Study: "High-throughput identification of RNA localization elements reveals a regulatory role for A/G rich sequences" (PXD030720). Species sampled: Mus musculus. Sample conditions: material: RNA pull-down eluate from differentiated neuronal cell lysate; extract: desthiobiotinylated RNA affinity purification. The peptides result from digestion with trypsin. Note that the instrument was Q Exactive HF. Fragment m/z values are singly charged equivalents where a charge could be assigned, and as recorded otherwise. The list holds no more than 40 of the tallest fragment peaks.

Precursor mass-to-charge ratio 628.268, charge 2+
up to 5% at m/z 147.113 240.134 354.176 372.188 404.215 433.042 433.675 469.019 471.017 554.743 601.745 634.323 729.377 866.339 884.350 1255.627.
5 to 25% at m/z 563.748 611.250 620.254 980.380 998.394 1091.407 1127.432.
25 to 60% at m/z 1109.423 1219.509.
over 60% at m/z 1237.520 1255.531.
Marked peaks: {"y1": 147.113, "y4": 404.215, "y6": 634.323, "y8": 884.350, "y9": 998.394, "y10^2": 563.748, "b3": 372.188, "b9": 980.380, "b10": 1109.423, "y8-18": 866.339, "y8-18^2": 433.675, "y10-18^2": 554.743, "b2-18": 240.134, "b3-18": 354.176, "b10-18": 1091.407, "prec": 1255.531}
Suggested sequence: EKNPDMVAGEK + a calcium ion in place of two protons (+37.947 Da) (site open)
How sure: 90%
Alternative assignments: nothing close
From protein: Eukaryotic translation initiation factor 2 subunit 2 (Eif2s2, Q99L45) | Protein positions: 187-197 | Taxon: Mus musculus | Observed mass: 1254.521 Da